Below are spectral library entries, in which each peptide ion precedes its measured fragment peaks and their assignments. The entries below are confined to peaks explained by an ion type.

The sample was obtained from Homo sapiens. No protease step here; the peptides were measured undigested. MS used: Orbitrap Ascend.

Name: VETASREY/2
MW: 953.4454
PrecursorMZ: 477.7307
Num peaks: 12
136.076 4 imm(Y)
182.082 4 y_1
201.124 27 a_2
229.119 15 b_2
467.227 3 y_3
468.726 2 parent-H2O^2
554.258 14 y_4
625.294 20 y_5
708.332 5 y_6-H2O
726.342 100 y_6
837.374 17 y_7-H2O
855.389 24 y_7
Confidence: confident, 99%

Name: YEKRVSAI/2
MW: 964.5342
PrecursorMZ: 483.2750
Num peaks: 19
132.102 2 y_1
136.076 16 imm(Y)
203.139 2 y_2
265.118 11 a_2
293.114 4 b_2
382.210 2 b_6^2
392.738 1 y_7-H2O^2
401.742 2 y_7^2
408.722 1 b_7-H2O^2
545.342 3 y_5
577.310 2 b_4
673.437 30 y_6
676.379 2 b_5
763.409 3 b_6
784.472 1 y_7-H2O
802.479 12 y_7
806.455 8 a_7
834.447 16 b_7
965.543 100 parent
Confidence: confident, 99%

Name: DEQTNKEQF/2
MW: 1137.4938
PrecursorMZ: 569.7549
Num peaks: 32
120.081 65 imm(F)
166.086 67 y_1
217.082 100 a_2
243.145 7 int(NK)
245.077 67 b_2
276.135 24 y_2-H2O
277.119 40 y_2-NH3
294.146 9 y_2
344.192 8 int(TNK)
355.125 7 b_3-H2O
373.136 20 b_3
405.178 7 y_3-H2O
423.187 16 y_3
447.721 7 y_7^2
456.172 7 b_4-H2O
473.235 17 int(TNKE)
474.182 13 b_4
500.249 7 int(NKEQ)
551.281 17 y_4
648.298 12 y_5-NH3
665.324 36 y_5
716.323 8 b_6
749.348 22 y_6-NH3
766.374 80 y_6
827.352 24 b_7-H2O
828.342 11 b_7-NH3
845.363 72 b_7
876.422 82 y_7-H2O
877.406 38 y_7-NH3
894.435 25 y_7
956.400 11 b_8-NH3
973.424 41 b_8
Confidence: confident, 99%

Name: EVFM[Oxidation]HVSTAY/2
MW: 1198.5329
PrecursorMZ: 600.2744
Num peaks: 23
110.071 9 imm(H)
120.081 13 imm(F)
136.076 68 imm(Y)
182.081 100 y_1
187.108 14 int(VS)
201.124 61 a_2
237.135 6 int(HV)
253.118 32 y_2
531.239 18 int(VFM[Oxidation]H)
632.285 6 a_5
642.270 27 b_5-H2O
660.281 11 b_5
731.357 7 a_6
741.339 61 b_6-H2O
759.350 30 b_6
828.370 19 b_7-H2O
846.382 11 b_7
907.427 11 y_8-CH4SO
929.420 44 b_8-H2O
947.429 12 b_8
971.426 21 y_8
1000.457 29 b_9-H2O
1018.468 14 b_9
Confidence: confident, 99%

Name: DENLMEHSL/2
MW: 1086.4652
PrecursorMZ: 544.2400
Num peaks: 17
110.071 13 imm(H)
201.124 27 y_2-H2O
217.082 100 a_2
227.067 10 b_2-H2O
245.077 70 b_2
338.183 9 y_3-H2O
356.193 31 y_3
359.120 39 b_3
398.148 10 int(MEH)
467.225 12 y_4-H2O
472.205 13 b_4
485.182 11 int(MEHS)
485.235 17 y_4
598.266 17 y_5-H2O
616.275 52 y_5
729.361 32 y_6
826.380 14 y_7-NH3
Confidence: confident, 99%

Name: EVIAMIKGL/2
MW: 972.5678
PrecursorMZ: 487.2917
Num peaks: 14
132.102 13 y_1
201.123 84 a_2
211.109 11 b_2-H2O
229.118 29 b_2
316.170 19 int(IAM)
317.219 54 y_3
324.192 22 b_3-H2O
373.232 6 y_7^2
395.229 23 b_4-H2O
429.253 7 int(IAMI)
430.302 28 y_4
561.344 50 y_5
632.381 100 y_6
745.466 43 y_7
Confidence: confident, 99%